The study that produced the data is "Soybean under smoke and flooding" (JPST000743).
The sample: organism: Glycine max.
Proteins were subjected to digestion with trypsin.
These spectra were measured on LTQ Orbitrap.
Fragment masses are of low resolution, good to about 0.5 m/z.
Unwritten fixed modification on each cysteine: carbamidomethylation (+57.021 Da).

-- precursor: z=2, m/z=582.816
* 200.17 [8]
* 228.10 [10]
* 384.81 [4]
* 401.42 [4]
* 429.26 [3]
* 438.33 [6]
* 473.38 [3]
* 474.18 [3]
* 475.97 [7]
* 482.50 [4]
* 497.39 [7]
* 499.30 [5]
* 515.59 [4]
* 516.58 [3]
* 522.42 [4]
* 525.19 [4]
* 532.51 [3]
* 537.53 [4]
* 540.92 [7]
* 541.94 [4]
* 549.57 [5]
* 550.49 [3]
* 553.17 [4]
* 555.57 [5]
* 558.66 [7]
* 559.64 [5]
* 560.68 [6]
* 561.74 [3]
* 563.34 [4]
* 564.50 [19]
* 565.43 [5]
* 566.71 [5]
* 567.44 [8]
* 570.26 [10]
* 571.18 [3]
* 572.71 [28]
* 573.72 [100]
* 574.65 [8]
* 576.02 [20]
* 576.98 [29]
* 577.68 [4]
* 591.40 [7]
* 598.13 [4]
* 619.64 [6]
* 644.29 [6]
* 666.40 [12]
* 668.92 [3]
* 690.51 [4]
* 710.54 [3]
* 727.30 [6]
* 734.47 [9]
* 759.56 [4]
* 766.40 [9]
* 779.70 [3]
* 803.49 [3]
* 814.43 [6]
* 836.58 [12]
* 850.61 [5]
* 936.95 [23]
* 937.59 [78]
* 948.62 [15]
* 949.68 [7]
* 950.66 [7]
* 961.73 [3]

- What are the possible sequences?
  1. NITGLVESFGK - near certain

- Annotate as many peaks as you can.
  200.17 (a2) | 228.10 (b2) | 438.33 (y4) | 499.30 (b5) | 567.44 (y5) | 573.72 (p-H2O^2) | 666.40 (y6) | 710.54 (b7-NH3) | 814.43 (b8) | 836.58 (y8) | 937.59 (y9)

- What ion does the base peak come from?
  At m/z 573.72: p-H2O^2, corresponding to the whole peptide after loss of water.

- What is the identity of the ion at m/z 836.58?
  The peak at m/z 836.58 is y8: the last 8 residues (GLVESFGK), charge 1+.